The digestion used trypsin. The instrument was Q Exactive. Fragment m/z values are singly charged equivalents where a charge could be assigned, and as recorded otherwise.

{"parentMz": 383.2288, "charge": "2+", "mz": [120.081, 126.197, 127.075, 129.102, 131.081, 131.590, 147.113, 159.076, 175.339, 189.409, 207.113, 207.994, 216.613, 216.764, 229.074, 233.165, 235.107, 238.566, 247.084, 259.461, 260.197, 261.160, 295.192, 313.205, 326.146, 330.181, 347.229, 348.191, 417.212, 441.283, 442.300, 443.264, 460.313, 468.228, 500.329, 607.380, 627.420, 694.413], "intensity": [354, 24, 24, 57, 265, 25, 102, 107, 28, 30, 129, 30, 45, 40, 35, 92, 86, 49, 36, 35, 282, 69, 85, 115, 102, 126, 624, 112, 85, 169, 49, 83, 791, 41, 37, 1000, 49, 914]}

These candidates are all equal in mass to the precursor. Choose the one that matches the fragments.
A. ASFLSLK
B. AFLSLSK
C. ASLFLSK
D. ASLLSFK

The answer is A, ASFLSLK. b and y ions matched: 7 for A, 3 for B, 5 for C and 4 for D.

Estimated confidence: 99%
Marked peaks: 120.081 Imm-F; 129.102 y1-H2O; 131.081 a2; 147.113 y1; 159.076 b2; 207.113 int. SF-CO; 233.165 int. FL-CO; 235.107 int. SF; 260.197 y2; 261.160 int. FL; 295.192 y5-H2O++; 330.181 int. SFL-H2O; 347.229 y3; 348.191 int. SFL; 442.300 y4-H2O; 460.313 y4; 607.380 y5; 694.413 y6